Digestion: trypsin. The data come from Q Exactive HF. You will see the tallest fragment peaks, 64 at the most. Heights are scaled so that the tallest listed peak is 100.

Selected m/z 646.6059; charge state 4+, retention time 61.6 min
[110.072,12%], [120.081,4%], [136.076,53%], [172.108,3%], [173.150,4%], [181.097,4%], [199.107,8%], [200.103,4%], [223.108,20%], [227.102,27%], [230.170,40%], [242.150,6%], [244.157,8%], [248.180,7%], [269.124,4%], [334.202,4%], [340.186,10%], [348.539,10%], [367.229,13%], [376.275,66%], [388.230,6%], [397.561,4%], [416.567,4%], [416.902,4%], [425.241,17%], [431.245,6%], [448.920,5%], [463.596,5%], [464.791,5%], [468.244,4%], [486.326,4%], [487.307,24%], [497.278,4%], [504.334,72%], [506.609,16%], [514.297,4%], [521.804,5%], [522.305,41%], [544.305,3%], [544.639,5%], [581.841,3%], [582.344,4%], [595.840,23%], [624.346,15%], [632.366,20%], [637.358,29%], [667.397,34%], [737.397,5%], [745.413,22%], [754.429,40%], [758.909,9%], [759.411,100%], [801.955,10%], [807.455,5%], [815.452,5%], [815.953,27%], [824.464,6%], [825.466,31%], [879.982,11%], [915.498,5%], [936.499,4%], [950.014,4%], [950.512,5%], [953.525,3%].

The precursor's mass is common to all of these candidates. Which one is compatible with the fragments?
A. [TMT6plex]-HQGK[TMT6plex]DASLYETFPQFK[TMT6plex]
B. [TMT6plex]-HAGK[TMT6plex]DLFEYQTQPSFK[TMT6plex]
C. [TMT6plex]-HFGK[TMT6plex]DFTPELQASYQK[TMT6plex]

C: [TMT6plex]-HFGK[TMT6plex]DFTPELQASYQK[TMT6plex].

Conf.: almost certain
Peak identities: 759.41 b9^2+, 504.33 y2, 376.28 y1, 136.08 immonium Y, 522.31 b5^2+, 754.43 y4, 230.17 intact tag, 667.40 y3, 825.47 y5, 637.36 b7-H2O^2+, 227.10 int. PE, 815.95 b10^2+, 487.31 y2-NH3, 595.84 b6^2+, 506.61 b9^3+, 367.23 b1, 110.07 immonium H, 879.98 b11^2+, 340.19 int. PEL, 348.54 b5^3+, 199.11 int. TP, 244.16 y2-NH3^2+, 431.25 b7^3+, 242.15 int. LQ, 463.60 b8^3+, 807.46 y5-H2O, 464.79 b4^2+, 950.51 b13-H2O^2+ iso1, 915.50 b12^2+, 544.64 b10^3+ iso1, 737.40 y4-NH3, 397.56 b6^3+, 334.20 y3^2+, 200.10 int. QA, 486.33 y2-H2O, 181.10 int. TP-H2O, 514.30 b2, 120.08 immonium F, 468.24 int. PELQ, 950.01 b13-H2O^2+, 936.50 y6-NH3, 544.31 b10^3+, 172.11 int. QA-CO, 953.53 y6